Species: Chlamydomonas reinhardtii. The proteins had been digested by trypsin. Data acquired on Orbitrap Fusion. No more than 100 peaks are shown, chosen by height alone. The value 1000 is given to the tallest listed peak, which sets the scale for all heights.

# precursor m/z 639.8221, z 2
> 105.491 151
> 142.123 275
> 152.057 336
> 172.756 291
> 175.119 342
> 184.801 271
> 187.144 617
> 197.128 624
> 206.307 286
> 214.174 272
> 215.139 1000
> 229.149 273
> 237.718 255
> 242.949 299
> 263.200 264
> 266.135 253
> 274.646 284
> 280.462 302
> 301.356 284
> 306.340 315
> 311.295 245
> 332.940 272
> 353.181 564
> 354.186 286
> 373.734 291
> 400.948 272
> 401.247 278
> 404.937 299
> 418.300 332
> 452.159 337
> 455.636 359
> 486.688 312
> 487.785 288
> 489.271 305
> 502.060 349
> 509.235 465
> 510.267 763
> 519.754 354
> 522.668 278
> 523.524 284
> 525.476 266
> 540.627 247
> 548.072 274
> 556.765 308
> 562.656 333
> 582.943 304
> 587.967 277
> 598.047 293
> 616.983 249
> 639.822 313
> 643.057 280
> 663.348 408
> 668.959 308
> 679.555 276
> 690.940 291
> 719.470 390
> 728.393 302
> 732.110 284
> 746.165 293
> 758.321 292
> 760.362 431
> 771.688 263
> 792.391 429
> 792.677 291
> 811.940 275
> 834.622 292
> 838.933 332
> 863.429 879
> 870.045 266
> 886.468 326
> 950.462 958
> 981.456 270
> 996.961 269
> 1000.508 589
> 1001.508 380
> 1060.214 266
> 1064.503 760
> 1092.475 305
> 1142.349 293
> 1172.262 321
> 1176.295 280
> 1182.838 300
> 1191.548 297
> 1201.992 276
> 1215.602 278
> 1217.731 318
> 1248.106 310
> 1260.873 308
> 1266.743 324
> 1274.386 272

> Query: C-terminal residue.
Arginine, R.

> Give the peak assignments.
175.12 → y1
187.14 → a2
197.13 → b2-18
215.14 → b2
639.82 → p^2
663.35 → y5
728.39 → y6-64
792.39 → y6
863.43 → y7
886.47 → y8-64
950.46 → y8
1000.51 → y9-64
1001.51 → y9-64 13C
1064.50 → y9

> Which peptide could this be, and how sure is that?
LTNSAEM(+15.99)EIVR, probability 99%

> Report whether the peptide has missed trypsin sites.
No missed sites.

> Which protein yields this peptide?
Actin-related protein (ACT2, O24426), residues 204 to 214.